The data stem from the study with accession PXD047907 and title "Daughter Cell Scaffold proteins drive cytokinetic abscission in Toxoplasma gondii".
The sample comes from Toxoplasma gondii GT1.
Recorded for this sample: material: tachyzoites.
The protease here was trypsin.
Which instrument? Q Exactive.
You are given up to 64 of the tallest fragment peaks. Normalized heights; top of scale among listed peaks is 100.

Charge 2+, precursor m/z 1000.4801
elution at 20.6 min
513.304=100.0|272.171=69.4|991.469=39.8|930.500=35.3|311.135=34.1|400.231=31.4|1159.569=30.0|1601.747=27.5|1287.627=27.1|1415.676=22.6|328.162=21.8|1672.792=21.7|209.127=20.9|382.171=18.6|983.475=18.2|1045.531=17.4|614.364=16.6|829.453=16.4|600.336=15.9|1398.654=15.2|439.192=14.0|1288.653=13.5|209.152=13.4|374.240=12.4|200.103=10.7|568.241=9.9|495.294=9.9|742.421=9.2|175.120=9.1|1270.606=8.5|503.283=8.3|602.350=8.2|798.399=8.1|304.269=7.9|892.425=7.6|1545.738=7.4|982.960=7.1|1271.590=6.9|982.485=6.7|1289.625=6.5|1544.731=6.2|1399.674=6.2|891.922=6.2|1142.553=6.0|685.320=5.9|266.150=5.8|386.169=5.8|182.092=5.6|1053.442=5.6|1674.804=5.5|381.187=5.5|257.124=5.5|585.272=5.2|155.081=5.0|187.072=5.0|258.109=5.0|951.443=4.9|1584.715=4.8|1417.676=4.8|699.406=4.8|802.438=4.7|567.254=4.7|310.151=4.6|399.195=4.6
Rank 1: QAQAGEQQNDTSQTLQPR, probability 99%
Chemical formula: C79H130N28O33 | Monoisotopic mass: 1998.9355 Da | Share of listed intensity explained: 65% | Cleavages seen: 15 of 17 | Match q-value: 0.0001 | From protein: Uncharacterized protein (TGGT1_270010, S7V4Y2) | Location: 423-440 | Species: Toxoplasma gondii | Residues whose order the peaks leave open: Q1-A2, T14-L15
Matched peaks:
y1	175.120
b2-18	182.092
internal GE	187.072
b2	200.103
internal QQ	257.124
internal EQ	258.109
y2	272.171
b3-18	310.151
b3-17	311.135
b3	328.162
b4-18	381.187
b4-17	382.171
internal EQQ	386.169
b4	399.195
y3	400.231
b5-17	439.192
b6-18	567.254
b6-17	568.241
y5	614.364
y6	742.421
y7	829.453
y16-18^2	891.922
y16-17^2	892.425
y8	930.500
precursor-18^2	991.469
y9	1045.531
y10-17	1142.553
y10	1159.569
y11-17	1270.606
y11	1287.627
y12-17	1398.654
y12	1415.676
y13	1544.731
y13 iso1	1545.738
y14-17	1584.715
y14	1601.747
y15	1672.792